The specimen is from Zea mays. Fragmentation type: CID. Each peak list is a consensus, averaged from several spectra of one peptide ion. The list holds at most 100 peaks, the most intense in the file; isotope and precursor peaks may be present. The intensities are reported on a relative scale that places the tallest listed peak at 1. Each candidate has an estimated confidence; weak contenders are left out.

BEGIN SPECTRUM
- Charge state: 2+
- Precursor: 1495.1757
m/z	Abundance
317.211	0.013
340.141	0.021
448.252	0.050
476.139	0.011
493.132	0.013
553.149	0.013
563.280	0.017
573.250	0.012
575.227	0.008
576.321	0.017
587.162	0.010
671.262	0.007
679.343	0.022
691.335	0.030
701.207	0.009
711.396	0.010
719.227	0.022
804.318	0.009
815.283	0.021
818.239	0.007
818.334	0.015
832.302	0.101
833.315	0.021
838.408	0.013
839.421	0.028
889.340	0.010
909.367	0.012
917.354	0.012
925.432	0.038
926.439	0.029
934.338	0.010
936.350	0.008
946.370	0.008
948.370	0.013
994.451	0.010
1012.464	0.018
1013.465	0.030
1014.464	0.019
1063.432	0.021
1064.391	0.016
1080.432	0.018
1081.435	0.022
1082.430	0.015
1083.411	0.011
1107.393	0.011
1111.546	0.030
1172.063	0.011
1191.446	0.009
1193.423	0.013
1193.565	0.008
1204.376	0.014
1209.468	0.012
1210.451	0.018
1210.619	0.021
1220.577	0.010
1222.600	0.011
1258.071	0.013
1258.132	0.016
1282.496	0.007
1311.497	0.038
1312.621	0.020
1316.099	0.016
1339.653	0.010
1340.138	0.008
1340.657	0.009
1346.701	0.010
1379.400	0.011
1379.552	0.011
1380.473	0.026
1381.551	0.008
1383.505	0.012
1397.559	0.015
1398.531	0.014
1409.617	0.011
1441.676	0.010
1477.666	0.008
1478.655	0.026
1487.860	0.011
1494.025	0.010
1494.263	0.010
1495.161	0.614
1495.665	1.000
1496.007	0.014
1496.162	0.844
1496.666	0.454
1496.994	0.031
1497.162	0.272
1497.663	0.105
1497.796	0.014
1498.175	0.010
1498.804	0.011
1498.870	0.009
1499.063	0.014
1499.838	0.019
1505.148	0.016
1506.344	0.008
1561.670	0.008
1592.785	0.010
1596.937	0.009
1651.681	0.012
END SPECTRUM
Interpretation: NMDDENLTFETSPGVEVVSSFDQMGIK
Certainty: 99%
PTMs: none | Formula: C127H197N31O48S2 | Calculated mass: 2988.3369 Da | Explained intensity: 74% | Bonds covered: 16 of 26
Peak annotations: 317.211 (y3+) | 448.252 (y4+) | 476.139 (b4+) | 576.321 (y5+) | 587.162 (b5-H2O+) | 691.335 (y6+) | 701.207 (b6-H2O+) | 719.227 (b6+) | 804.318 (a7+) | 815.283 (b7-NH3+) | 832.302 (b7+) | 833.315 (b7+ isotope) | 838.408 (y7+) | 925.432 (y8+) | 926.439 (y8+ isotope) | 994.451 (y9-H2O+) | 1012.464 (y9+) | 1080.432 (b9+) | 1081.435 (b9+ isotope) | 1082.430 (b9+ 2nd isotope) | 1111.546 (y10+) | 1191.446 (b10-H2O+) | 1193.565 (y11-NH3+) | 1209.468 (b10+) | 1210.451 (b10+ isotope) | 1210.619 (y11+) | 1339.653 (y12+) | 1340.657 (y12+ isotope) | 1379.552 (b12-H2O+) | 1380.473 (b12-NH3+) | 1397.559 (b12+) | 1495.161 (precursor++) | 1495.665 (precursor++ isotope) | 1496.162 (precursor++ 2nd isotope) | 1496.666 (precursor++ 3rd isotope) | 1592.785 (y15+)